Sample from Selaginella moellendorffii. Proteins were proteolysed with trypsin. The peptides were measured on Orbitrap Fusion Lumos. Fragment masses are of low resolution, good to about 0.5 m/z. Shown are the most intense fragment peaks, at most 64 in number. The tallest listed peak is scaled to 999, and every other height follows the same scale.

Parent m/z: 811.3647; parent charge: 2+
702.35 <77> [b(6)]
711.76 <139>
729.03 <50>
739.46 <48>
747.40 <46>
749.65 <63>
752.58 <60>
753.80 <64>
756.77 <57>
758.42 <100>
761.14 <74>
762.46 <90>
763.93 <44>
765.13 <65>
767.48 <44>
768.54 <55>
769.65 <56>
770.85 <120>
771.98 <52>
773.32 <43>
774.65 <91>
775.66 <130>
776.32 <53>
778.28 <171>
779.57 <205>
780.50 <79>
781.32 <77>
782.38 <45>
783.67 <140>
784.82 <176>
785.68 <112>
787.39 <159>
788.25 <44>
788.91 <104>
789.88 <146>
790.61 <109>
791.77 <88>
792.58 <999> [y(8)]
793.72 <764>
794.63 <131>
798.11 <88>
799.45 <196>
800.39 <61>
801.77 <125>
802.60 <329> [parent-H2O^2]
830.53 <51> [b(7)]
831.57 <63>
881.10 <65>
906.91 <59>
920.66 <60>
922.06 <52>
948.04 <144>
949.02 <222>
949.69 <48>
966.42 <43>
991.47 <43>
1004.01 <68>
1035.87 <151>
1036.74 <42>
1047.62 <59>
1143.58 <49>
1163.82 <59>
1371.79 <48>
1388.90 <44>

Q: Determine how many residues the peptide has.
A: 15 amino acid residues.

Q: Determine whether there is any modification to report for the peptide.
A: No modification to report.

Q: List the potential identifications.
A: SIEEQDQPSTSDASK (confidence 0.98)

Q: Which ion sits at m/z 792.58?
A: At m/z 792.58 the ion is y(8), which denotes the last 8 residues (PSTSDASK), charge 1+.

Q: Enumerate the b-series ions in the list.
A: b6 and b7.

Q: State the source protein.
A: YqgE/AlgH family protein (SELMODRAFT_128964, D8T091), residues 48 to 62.

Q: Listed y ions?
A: y8.